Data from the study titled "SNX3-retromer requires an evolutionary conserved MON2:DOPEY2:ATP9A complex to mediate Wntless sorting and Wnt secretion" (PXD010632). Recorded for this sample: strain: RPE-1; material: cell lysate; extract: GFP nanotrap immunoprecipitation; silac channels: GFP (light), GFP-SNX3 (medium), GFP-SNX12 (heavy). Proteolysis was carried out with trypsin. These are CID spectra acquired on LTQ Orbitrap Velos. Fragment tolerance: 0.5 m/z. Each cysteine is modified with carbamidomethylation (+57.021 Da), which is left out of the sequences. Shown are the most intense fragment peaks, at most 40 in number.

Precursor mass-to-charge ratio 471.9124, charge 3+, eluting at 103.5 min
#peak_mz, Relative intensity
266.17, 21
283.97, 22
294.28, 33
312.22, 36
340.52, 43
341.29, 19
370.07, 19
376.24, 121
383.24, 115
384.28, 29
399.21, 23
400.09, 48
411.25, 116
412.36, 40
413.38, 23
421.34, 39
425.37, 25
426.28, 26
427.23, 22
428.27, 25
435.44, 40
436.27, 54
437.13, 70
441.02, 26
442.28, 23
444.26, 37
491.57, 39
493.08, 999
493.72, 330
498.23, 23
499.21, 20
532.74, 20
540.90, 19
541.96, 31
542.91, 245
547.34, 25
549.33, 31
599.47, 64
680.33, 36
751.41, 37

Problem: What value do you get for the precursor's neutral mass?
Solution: 1412.715 Da; that is (m/z − 1.00728) times 3.

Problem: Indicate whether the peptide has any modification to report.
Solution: Yes. To be listed: a heavy SILAC label on R12.

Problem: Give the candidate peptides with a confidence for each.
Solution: ESLVSFAMQHVR[+10.0083] - 0.99

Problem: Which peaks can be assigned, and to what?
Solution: 421.34 y3, 549.33 y4, 680.33 y5, 751.41 y6, 376.24 y6++, 493.08 y8++, 542.91 y9++, 599.47 y10++, 411.25 b4-H2O, 498.23 b5-H2O, 412.36 b4-H2O isotope

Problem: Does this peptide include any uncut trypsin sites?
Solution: The peptide contains none.

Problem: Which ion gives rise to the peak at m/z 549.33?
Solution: That's y4 at m/z 549.33, in other words the last 4 residues (QHVR), charge 1+.

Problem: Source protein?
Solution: DnaJ homolog subfamily C member 10 (DNAJC10, Q8IXB1), residues 223 to 234.

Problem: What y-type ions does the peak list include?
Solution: y3, y4, y5, y6, y8, y9 and y10.